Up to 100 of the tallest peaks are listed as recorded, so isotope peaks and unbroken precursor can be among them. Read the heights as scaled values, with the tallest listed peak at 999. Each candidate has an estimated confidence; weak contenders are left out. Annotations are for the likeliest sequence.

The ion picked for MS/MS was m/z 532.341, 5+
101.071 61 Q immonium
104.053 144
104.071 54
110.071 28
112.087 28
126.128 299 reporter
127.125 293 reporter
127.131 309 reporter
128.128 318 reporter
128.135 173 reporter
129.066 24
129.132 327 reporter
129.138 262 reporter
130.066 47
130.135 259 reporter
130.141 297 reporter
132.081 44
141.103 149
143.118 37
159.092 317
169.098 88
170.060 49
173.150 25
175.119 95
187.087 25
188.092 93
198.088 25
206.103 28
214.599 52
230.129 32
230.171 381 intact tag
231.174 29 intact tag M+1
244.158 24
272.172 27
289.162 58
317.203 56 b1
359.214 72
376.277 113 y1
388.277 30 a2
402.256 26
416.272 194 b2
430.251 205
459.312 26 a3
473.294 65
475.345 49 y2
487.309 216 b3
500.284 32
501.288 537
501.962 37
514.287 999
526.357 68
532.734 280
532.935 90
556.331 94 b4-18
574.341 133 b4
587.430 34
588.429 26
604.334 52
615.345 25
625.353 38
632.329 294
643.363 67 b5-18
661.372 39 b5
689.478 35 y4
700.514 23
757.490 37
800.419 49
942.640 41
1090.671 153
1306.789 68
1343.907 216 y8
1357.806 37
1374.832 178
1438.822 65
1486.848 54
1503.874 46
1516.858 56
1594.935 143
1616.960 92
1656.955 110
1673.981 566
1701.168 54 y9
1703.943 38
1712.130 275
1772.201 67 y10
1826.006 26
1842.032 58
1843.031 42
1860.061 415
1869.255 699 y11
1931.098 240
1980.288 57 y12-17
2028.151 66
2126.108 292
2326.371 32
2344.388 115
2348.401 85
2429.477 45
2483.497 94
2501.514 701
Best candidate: [+229.1629]-SVASSQPAK[+229.1629]PTK[+229.1629]VTLVK[+229.1629]
P(correct): 99%
PTMs: a TMT 6/10/11-plex tag on the N-terminus, a TMT 6/10/11-plex tag on K9, a TMT 6/10/11-plex tag on K12 and a TMT 6/10/11-plex tag on K17
Elemental formula: C109[13C]16H217N25[15N]4O32
Monoisotopic mass: 2656.6663 Da
Share of listed intensity explained: 37%
Bond coverage: 12 of 16
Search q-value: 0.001
Protein match: Tight junction protein 1 (TJP1, Q07157)
Location: 175-191
Order not shown by the fragments: P10-V13, T14-L15

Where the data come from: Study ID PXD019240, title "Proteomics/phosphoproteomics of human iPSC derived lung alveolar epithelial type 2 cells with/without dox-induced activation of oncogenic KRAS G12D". Sample organism: Homo sapiens. Conditions of this sample: strain: iPSC line with NKX2-1 GFP and SFTPC tdTomato reporters; material: iPSC-derived alveolar epithelial type 2 cells; genotype: doxycycline-inducible KRAS G12D in AAVS1; extract: whole proteome; tmt mix: doxycycline vs vehicle. Cleavage enzyme: trypsin. The mass spectrometer was Q Exactive HF-X. Fragments with a clear isotope pattern were recalculated as singly charged ions.